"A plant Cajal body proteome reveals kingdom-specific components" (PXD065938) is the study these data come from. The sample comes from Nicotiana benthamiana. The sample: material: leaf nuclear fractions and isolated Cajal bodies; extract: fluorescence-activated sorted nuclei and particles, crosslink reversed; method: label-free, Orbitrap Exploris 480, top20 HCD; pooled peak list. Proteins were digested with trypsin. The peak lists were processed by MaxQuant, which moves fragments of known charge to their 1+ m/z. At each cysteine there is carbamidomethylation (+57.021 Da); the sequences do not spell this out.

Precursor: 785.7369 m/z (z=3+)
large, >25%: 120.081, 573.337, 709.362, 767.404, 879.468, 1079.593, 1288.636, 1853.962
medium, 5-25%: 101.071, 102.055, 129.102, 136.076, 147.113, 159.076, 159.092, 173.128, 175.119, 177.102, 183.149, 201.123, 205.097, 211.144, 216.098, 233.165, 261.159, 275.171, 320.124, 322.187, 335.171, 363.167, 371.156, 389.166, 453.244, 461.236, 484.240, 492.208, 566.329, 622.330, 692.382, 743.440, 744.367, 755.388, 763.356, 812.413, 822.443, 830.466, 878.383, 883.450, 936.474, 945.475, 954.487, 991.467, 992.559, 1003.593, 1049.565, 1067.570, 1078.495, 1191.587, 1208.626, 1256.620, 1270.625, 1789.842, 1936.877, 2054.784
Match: TEGTIPGVGAALPLSLDSSQGEQK
Estimated confidence: 0.99
Next best: -
Modified residues: none; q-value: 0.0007; From protein: Flowering time control protein FY isoform X1 (LOC107787003, A0AC58U0E3); Position in protein: 497-520; Precursor neutral mass: 2354.189 Da; Residues whose order the peaks leave open: T1-T4, P6-V8, S18-Q20, G21-E22
Peak annotations: y1 +K 147.113, y2 +Q 275.171, y4 +GE 461.236, y7 +SSQ 763.356, y8 +D 878.383, y9 +L 991.467, y10 +S 1078.495, y11 +L 1191.587, y12 +P 1288.636, y19 1853.962, b4 389.166, b8 755.388, b9 +G 812.413, b10 +A 883.450, b11 +A 954.487, b12 +L 1067.570, y1-H2O 129.102, y12-H2O 1270.625, b4-H2O 371.156, b5-H2O 484.240, b11-H2O 936.474, b12-H2O 1049.565, int(PGVGAA) 453.244, immonium Q 101.071, immonium E 102.055